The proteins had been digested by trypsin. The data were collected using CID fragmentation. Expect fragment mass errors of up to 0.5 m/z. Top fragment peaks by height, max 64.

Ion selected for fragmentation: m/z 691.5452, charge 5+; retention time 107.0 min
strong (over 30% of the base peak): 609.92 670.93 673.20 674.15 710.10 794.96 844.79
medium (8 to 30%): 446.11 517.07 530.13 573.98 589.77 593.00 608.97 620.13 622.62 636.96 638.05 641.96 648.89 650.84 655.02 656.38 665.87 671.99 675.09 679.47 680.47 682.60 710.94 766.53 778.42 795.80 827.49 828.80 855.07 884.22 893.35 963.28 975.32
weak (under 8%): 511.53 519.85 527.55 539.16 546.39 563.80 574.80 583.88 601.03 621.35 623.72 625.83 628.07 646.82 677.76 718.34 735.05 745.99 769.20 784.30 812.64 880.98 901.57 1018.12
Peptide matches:
1) FQSSAVSALQEAAEAYLVGLFEDTNLC[+57.0215]AIHAK [strong, 90%]
Mods: carbamidomethylation on C27 | Elemental formula: C153H237N39O50S | Calculated monoisotopic mass: 3452.6922 Da | Mass error: -0.8 ppm | Backbone bonds with an ion: 8 of 31 | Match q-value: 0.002 | Measured neutral mass: 3452.690 Da | Order taken from the database: F1-V6, S7-A8, L9-E14, A15-Y16, F21-K32
Labelled peaks:
mz,ion
620.13,b6
710.10,y12²⁺
766.53,y13²⁺
778.42,b8
794.96,y14²⁺
827.49,b16²⁺
844.79,y15²⁺
884.22,b17²⁺
1018.12,y18²⁺